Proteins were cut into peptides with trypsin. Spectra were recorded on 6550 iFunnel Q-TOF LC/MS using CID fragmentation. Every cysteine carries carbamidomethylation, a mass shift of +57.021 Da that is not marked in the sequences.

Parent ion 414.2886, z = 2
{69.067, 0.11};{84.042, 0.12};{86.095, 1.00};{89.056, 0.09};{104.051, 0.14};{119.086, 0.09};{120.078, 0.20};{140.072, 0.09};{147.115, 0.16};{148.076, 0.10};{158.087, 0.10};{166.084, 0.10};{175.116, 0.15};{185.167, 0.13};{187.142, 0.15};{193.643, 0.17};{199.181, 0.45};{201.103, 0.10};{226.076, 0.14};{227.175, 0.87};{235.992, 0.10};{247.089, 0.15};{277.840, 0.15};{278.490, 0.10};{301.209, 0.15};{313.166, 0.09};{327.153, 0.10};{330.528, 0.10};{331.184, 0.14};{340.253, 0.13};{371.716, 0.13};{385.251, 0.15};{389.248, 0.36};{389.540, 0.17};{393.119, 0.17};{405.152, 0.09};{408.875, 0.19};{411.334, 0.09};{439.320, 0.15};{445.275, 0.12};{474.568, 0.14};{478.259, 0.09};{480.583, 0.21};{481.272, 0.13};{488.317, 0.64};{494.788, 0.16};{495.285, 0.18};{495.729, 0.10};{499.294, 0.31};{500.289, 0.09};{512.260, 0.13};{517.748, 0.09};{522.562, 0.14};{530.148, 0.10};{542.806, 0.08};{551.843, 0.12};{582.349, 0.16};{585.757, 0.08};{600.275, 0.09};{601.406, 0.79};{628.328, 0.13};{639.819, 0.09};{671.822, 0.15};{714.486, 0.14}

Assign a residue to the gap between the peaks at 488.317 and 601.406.
The residue mass of leucine or isoleucine (L/I) is 113.084, which matches the gap of 113.089.

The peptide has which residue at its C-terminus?
Arginine (R).

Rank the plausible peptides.
LILVLTR
Estimated confidence: probable, 95%

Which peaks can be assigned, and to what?
86.095 = imm L/I, 175.116 = y1, 199.181 = a2, 227.175 = b2, 301.209 = y5++, 340.253 = b3, 389.248 = y3, 411.334 = a4, 439.320 = b4, 488.317 = y4, 601.406 = y5, 714.486 = y6

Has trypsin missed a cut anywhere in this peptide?
No site was missed.

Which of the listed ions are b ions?
b2, b3 and b4.

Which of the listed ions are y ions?
y1, y3, y4, y5 and y6.